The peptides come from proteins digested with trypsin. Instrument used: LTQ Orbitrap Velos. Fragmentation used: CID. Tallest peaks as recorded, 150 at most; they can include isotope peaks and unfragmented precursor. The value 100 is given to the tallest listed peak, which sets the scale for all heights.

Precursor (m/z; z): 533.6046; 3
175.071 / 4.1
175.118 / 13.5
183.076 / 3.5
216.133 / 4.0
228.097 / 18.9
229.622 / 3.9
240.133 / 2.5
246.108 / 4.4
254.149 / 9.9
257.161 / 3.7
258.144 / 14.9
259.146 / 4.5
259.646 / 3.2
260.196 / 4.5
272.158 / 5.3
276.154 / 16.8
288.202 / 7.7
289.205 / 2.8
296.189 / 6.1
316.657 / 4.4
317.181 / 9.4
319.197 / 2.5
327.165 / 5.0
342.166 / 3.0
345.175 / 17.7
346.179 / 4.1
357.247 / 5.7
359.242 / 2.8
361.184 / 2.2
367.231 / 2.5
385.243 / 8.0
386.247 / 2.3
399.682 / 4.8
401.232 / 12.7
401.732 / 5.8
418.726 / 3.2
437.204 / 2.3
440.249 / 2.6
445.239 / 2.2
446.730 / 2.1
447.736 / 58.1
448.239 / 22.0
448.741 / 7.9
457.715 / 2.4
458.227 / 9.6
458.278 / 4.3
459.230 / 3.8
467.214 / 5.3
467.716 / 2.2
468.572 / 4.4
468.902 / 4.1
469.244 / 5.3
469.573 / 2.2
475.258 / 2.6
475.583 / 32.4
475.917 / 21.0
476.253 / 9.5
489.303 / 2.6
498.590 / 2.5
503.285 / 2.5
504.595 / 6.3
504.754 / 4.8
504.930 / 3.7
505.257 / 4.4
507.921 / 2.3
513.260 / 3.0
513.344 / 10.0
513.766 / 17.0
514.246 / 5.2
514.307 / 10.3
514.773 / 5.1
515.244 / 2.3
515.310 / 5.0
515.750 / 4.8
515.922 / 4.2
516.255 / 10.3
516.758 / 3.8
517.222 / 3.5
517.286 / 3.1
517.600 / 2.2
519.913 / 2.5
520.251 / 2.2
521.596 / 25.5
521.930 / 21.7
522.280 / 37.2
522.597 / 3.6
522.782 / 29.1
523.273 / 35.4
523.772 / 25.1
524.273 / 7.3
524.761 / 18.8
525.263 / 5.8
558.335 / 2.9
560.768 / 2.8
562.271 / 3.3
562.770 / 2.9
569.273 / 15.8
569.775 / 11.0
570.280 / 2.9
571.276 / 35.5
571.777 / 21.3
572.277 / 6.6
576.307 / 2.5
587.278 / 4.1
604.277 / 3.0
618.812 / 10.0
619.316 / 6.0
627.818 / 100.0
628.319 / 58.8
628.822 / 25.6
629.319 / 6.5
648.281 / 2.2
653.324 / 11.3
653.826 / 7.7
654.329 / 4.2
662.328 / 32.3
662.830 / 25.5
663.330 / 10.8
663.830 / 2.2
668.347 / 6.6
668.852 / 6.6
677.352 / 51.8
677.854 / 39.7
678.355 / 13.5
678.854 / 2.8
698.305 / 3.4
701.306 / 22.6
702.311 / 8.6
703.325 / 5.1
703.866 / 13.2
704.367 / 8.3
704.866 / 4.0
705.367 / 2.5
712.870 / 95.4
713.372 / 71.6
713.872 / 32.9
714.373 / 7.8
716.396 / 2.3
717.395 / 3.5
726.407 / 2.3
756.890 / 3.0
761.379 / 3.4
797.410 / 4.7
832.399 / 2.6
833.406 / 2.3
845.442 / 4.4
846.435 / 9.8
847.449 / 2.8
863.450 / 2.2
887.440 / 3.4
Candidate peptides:
  SSAVLDHLKAEGDQ(+0.98)K 0.60
Precursor neutral mass: 1597.792 Da
Ions assigned:
276.154 y2
648.281 y6
513.766 y9²⁺
571.276 y10²⁺
627.818 y11²⁺
677.352 y12²⁺
712.870 y13²⁺
475.583 y13³⁺
504.595 y14³⁺
175.071 b2
246.108 b3
345.175 b4
576.307 b11²⁺
662.328 b13²⁺
258.144 y2-H2O
504.754 y9-H2O²⁺
562.271 y10-H2O²⁺
618.812 y11-H2O²⁺
668.347 y12-H2O²⁺
703.866 y13-H2O²⁺
228.097 b3-H2O
327.165 b4-H2O
440.249 b5-H2O
653.324 b13-H2O²⁺
317.181 a4
259.146 y2-H2O isotope
346.179 b4 isotope
475.917 y13³⁺ isotope
476.253 y13³⁺ 2nd isotope
504.930 y14³⁺ isotope
505.257 y9-H2O²⁺ isotope
562.770 y10-H2O²⁺ isotope
571.777 y10²⁺ isotope
572.277 y10²⁺ 2nd isotope
619.316 y11-H2O²⁺ isotope
628.319 y11²⁺ isotope
628.822 y11²⁺ 2nd isotope
629.319 y11²⁺ 3rd isotope
653.826 b13-H2O²⁺ isotope
654.329 b13-H2O²⁺ 2nd isotope
662.830 b13²⁺ isotope
663.330 b13²⁺ 2nd isotope
663.830 b13²⁺ 3rd isotope
668.852 y12-H2O²⁺ isotope
677.854 y12²⁺ isotope
678.355 y12²⁺ 2nd isotope
678.854 y12²⁺ 3rd isotope
704.367 y13-H2O²⁺ isotope
704.866 y13-H2O²⁺ 2nd isotope
705.367 y13-H2O²⁺ 3rd isotope
713.372 y13²⁺ isotope
713.872 y13²⁺ 2nd isotope
714.373 y13²⁺ 3rd isotope